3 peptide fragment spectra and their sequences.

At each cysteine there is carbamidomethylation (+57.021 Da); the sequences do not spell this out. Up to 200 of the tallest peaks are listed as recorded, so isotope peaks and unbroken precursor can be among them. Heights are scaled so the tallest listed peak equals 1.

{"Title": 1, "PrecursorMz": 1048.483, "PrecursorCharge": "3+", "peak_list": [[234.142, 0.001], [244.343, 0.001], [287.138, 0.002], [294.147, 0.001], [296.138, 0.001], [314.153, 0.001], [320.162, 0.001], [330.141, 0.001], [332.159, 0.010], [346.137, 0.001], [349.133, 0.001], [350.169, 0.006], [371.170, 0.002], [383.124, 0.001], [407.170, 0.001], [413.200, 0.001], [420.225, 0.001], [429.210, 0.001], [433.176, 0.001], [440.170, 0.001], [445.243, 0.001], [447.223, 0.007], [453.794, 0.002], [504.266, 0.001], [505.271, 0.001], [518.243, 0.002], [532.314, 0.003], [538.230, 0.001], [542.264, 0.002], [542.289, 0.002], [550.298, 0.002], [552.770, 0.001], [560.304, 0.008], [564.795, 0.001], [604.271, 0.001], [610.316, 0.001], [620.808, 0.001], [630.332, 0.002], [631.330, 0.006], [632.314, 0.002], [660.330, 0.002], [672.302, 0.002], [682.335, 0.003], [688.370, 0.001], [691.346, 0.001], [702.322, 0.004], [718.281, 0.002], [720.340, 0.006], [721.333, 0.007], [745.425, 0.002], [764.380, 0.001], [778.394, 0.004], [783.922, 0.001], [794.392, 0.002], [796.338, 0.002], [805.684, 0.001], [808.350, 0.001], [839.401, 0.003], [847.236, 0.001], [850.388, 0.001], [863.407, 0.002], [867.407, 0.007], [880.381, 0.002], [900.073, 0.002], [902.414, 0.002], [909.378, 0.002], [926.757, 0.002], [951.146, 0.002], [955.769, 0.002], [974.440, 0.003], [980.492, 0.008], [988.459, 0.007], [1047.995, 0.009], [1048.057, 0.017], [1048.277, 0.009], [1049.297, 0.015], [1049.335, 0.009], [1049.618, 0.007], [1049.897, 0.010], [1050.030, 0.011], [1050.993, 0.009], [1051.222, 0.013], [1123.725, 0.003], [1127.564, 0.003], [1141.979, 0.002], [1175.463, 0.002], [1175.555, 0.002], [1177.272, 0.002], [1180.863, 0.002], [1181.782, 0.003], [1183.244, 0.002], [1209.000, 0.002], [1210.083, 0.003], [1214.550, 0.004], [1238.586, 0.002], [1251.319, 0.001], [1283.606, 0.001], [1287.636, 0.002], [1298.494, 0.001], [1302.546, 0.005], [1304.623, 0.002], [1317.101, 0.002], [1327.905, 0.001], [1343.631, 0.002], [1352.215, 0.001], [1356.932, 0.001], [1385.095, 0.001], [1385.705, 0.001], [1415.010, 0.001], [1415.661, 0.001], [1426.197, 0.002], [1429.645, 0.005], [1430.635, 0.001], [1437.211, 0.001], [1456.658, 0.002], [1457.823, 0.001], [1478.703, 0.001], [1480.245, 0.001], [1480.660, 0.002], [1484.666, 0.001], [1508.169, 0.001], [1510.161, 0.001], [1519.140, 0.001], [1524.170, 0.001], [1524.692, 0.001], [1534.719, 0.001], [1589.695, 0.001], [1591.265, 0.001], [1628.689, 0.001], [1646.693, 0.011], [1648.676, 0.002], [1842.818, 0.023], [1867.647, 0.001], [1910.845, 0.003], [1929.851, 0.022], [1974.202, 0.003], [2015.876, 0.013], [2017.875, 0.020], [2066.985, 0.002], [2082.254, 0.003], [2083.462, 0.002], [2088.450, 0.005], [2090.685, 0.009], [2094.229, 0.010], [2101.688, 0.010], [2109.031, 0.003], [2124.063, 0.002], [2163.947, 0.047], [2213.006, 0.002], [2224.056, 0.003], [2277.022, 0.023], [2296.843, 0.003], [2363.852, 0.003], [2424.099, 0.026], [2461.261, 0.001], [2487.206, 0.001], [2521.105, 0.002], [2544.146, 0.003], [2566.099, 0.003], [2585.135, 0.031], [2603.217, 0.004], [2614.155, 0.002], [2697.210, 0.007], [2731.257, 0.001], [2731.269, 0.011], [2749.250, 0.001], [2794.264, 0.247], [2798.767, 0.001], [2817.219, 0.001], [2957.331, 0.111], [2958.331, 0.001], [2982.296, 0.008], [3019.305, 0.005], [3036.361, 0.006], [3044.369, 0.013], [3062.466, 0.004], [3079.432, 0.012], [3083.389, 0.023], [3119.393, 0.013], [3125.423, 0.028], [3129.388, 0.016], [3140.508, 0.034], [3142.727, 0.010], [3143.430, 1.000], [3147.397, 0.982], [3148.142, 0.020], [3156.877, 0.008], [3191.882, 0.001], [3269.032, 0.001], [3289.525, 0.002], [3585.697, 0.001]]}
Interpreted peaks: y2 234.142 | b3-18 332.159 | b3 350.169 | b4-18 429.210 | b4 447.223 | a5 532.314 | y9(2+) 538.230 | b5 560.304 | y6 672.302 | b6-18 702.322 | b6 720.340 | b7 867.407 | b8 980.492 | b9 1127.564 | b11-18 1283.606 | y12 1429.645 | y14-18 1628.689 | y14 1646.693 | y16 1842.818 | y17 1929.851 | y19 2163.947 | y20 2277.022 | y21 2424.099 | y22-18 2566.099 | y23 2697.210 | y24 2794.264 | y25 2957.331 | y25 M+1 2958.331 | y26 3044.369 | p 3143.430
Leading candidate: VSYPLCFIFSSPVGCKPEQQM[Oxidation]M[Oxidation]YAGSK (90%)
Elemental formula: C139H211N33O42S4
Monoisotopic mass: 3142.4272 Da
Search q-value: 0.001

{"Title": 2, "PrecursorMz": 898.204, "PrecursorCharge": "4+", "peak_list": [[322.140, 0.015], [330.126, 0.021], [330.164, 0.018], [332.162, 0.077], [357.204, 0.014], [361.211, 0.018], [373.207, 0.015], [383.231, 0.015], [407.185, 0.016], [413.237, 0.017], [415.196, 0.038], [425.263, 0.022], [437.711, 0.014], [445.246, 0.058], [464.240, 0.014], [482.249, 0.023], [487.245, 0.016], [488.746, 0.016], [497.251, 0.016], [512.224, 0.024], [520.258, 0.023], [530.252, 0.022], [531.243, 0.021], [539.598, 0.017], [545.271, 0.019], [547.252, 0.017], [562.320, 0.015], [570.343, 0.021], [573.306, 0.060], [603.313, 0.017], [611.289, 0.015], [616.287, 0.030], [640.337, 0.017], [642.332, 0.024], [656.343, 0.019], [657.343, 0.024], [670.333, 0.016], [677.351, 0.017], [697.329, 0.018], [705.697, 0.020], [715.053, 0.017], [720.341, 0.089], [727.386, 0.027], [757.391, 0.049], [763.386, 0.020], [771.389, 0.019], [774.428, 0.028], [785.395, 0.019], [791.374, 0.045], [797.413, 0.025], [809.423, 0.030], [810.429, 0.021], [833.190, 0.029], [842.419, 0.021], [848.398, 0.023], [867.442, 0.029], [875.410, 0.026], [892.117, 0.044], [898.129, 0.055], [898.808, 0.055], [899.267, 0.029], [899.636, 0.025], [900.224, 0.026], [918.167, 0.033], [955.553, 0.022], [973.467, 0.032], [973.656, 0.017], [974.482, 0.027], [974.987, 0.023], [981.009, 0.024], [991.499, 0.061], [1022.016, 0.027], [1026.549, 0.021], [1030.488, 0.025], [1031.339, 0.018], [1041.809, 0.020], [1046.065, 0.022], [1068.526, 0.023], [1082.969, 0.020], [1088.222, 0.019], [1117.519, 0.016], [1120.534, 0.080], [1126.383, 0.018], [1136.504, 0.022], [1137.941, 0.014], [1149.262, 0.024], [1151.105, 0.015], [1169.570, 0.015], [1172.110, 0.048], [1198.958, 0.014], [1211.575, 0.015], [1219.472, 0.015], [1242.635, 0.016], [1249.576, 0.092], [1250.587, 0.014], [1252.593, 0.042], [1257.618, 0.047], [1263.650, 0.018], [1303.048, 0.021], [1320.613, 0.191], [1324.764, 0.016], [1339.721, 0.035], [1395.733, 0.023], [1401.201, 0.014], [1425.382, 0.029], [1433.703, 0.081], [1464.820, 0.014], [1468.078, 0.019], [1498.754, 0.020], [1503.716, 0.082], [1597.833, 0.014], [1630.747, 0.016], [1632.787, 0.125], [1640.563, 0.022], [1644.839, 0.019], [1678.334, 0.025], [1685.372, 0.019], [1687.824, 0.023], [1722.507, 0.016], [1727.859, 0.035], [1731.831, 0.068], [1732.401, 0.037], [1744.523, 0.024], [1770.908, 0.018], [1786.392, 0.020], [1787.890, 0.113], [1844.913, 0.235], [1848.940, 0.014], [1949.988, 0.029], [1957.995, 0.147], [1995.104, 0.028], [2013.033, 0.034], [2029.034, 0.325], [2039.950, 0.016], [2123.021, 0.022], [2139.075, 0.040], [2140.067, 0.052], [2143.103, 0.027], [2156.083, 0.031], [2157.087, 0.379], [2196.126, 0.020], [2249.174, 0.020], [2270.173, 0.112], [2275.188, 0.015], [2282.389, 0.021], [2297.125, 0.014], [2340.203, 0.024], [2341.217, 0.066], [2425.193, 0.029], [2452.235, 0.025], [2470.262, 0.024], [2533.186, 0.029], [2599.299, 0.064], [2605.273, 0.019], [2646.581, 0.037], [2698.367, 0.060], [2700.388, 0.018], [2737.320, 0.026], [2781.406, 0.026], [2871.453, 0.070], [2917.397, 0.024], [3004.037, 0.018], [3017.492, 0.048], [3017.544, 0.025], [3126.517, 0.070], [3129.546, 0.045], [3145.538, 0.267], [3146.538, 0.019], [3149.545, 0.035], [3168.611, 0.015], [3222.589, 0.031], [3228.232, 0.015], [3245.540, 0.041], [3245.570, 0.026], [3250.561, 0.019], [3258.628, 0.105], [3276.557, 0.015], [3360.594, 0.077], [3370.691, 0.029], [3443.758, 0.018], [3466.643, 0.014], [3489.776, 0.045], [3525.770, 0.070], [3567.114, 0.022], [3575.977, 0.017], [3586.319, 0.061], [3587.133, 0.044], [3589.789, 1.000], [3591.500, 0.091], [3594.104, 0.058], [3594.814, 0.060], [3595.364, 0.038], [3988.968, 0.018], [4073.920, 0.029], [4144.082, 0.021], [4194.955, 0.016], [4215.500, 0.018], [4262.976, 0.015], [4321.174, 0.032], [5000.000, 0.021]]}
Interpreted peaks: internal-TVE 330.164 | b3 332.162 | internal-ALID 413.237 | y3 425.263 | b4 445.246 | y4 562.320 | b5 573.306 | b6-64 656.343 | b6 720.341 | y19(3+) 757.391 | a7 763.386 | b7 791.374 | b9 991.499 | b10 1120.534 | b11 1249.576 | b11 M+1 1250.587 | b12 1320.613 | b13 1433.703 | y12 1503.716 | b15 1632.787 | b16-18 1727.859 | y14 1731.831 | y15 1844.913 | y16 1957.995 | y17 2029.034 | y18-18 2139.075 | y18-18 M+1 2140.067 | y18 2157.087 | y19 2270.173 | y20 2341.217 | y21-18 2452.235 | y21 2470.262 | y22 2599.299 | y23 2698.367 | y24-18 2781.406 | y26 3017.492 | y27 3145.538 | y27 M+1 3146.538 | y28 3258.628 | p 3589.789
Leading candidate: M[Oxidation]ALLQM[Oxidation]ATVEEAIQALIDLHNYNLGENHHLR (99%)
Elemental formula: C155H249N45O49S2
Monoisotopic mass: 3588.7817 Da
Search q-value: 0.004

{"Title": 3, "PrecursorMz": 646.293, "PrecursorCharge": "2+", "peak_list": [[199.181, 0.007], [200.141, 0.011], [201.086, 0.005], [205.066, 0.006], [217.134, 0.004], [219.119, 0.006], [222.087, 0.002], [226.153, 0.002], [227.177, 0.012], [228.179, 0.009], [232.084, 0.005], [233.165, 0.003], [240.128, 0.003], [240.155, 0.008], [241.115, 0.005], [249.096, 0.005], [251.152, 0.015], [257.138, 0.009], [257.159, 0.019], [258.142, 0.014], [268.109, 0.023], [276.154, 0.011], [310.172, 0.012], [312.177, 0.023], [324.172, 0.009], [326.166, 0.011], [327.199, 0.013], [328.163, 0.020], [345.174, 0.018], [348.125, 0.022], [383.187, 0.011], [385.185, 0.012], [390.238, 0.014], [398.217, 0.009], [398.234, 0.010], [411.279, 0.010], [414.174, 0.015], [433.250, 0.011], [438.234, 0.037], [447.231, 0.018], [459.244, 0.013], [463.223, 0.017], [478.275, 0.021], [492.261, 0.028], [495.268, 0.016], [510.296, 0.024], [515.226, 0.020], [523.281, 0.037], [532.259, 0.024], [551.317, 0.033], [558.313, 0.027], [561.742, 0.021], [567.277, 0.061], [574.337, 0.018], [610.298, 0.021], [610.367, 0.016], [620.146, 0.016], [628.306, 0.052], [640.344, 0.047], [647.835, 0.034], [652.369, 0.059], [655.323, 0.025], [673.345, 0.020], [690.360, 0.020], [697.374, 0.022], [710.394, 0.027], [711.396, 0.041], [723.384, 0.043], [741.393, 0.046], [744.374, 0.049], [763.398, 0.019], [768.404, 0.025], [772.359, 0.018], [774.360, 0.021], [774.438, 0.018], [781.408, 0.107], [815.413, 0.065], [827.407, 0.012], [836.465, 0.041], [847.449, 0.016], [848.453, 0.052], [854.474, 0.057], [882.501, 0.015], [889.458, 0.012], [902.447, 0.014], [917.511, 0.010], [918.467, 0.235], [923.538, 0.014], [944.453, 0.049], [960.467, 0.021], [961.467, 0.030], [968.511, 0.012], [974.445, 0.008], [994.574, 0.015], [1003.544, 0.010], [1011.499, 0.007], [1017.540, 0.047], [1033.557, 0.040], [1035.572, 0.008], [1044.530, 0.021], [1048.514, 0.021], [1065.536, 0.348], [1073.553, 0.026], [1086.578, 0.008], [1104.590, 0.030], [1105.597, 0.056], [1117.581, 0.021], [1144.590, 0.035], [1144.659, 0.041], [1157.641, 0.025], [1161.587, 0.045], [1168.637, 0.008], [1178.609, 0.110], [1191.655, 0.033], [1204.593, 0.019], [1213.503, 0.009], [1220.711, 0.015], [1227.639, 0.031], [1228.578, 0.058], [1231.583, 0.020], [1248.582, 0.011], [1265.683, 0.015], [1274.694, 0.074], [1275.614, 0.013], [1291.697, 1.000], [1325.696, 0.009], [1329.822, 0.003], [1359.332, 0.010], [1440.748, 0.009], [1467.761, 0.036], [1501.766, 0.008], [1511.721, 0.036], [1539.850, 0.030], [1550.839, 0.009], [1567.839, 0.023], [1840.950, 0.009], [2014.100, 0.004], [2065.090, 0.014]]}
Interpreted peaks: b2 201.086 | y2 312.177 | y5-18(2+) 328.163 | b3 348.125 | y3 459.244 | y4 558.313 | y5-18 655.323 | y5 673.345 | y6 744.374 | y7 815.413 | y8 944.453
Leading candidate: [Acetyl]-SAM[Oxidation]EAADVFHR (90%)
Elemental formula: C54H82N16O19S
Monoisotopic mass: 1290.5663 Da
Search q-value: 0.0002

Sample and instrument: In terms of species, the sample is from Mus musculus. Proteins were subjected to digestion with trypsin. Measurements were performed with timsTOF Pro as the instrument. Note that fragments of known charge are reported as if singly charged.